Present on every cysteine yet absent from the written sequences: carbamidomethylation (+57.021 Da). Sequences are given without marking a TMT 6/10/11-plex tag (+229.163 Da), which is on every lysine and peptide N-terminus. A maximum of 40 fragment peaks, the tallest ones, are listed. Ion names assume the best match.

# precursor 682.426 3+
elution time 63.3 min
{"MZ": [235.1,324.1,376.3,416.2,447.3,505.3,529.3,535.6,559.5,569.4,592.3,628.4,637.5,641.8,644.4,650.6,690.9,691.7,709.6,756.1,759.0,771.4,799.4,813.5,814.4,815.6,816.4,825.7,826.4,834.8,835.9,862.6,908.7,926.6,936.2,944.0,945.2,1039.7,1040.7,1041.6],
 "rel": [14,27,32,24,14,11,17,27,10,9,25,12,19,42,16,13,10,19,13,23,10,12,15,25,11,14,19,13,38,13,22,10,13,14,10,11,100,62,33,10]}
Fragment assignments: [(376.3, "y1"), (505.3, "y2"), (862.6, "y3"), (559.5, "y6 2+"), (709.6, "y10 2+"), (759.0, "y11 2+"), (815.6, "y12 2+"), (416.2, "b2"), (529.3, "b3"), (628.4, "b4"), (592.3, "b11 2+"), (771.4, "b12 2+"), (835.9, "b13 2+"), (826.4, "b13-H2O 2+")]
First choice: ADIVASAAAALKEK (99%)
PTMs: only the fixed ones
Molecular formula: C83[13C]12H164N19[15N]3O26
Matched intensity: 30%
Measured neutral mass: 2044.256 Da
Residues whose order the peaks leave open: A1-D2, A5-A8, A9-L11

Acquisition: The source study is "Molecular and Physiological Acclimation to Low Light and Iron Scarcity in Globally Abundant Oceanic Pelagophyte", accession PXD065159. This sample is of Pelagomonas calceolata origin. Cell pellets lysed, proteins reduced, alkylated, trypsin digested, C18 desalted, TMT10plex labelled with pooled reference channels, five sets fractionated by high-pH C18 and analysed on an LTQ Orbitrap Velos. Conditions of this sample: strain: CCMP1756; material: cells; medium: Aquil synthetic seawater; mixed conditions: iron replete, deplete and resupply at high and low light, day and night, plus pooled reference; fraction: 3. The protein sample was treated with trypsin for digestion. Data were collected with CID fragmentation on LTQ Orbitrap Velos. Low-resolution MS/MS; allow 0.5 m/z on fragment masses.